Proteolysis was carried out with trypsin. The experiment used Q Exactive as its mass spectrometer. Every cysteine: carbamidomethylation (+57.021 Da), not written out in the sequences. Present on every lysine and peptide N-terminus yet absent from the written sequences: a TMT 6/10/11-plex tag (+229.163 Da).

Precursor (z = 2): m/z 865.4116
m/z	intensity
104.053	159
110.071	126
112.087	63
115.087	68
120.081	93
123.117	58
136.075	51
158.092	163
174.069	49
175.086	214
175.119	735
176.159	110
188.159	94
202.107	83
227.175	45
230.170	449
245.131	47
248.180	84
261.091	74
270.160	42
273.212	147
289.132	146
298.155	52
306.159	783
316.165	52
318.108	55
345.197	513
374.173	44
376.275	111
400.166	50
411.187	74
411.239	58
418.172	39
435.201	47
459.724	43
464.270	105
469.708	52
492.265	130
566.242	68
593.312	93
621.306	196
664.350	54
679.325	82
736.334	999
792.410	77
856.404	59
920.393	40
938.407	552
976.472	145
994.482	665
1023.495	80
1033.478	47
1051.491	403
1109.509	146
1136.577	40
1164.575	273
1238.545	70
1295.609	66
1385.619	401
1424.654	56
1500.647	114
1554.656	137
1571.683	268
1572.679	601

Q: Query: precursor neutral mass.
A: In daltons, 1728.809, from (m/z − 1.00728) × 2.

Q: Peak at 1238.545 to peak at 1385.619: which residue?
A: For a gap of 147.074, the match is phenylalanine (F), with residue mass 147.068.

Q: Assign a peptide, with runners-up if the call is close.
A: DFEDW[+15.9949]LLMEMR
Conf.: 99%

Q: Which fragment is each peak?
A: 736.334 (b4), 306.159 (y2), 175.119 (y1), 994.482 (y7), 938.407 (b5), 345.197 (b1), 230.170 (intact tag), 1051.491 (b6), 1385.619 (y10), 1164.575 (b7), 621.306 (b3), 158.092 (y1-17), 104.053 (immonium M), 289.132 (y2-17), 1109.509 (y8), 976.472 (y7-18), 492.265 (b2), 464.270 (a2), 120.081 (immonium F), 593.312 (a3), 679.325 (y5), 1023.495 (a6), 792.410 (y6), 261.091 (int(ME)), 1238.545 (y9), 566.242 (y4), 1295.609 (b8), 112.087 (immonium R-17), 856.404 (precursor-18^2), 1424.654 (b9), 318.108 (int(DW[+15.9949])), 316.165 (int(W[+15.9949]L)), 435.201 (y3), 1033.478 (b6-18), 245.131 (int(LM)), 227.175 (int(LL)), 374.173 (int(LME)), 1136.577 (a7), 920.393 (b5-18), 418.172 (y3-17)

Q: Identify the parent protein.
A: Alpha actinin (NEMVEDRAFT_v1g206855, A7S4X0), residues 373 to 383 (shared; other genes: 1).

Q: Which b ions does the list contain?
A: b1, b2, b3, b4, b5, b6, b7, b8 and b9.

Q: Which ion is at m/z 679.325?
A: The m/z 679.325 peak is y5, meaning the last 5 residues (LMEMR), charge 1+.

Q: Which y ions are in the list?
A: y1, y2, y3, y4, y5, y6, y7, y8, y9 and y10.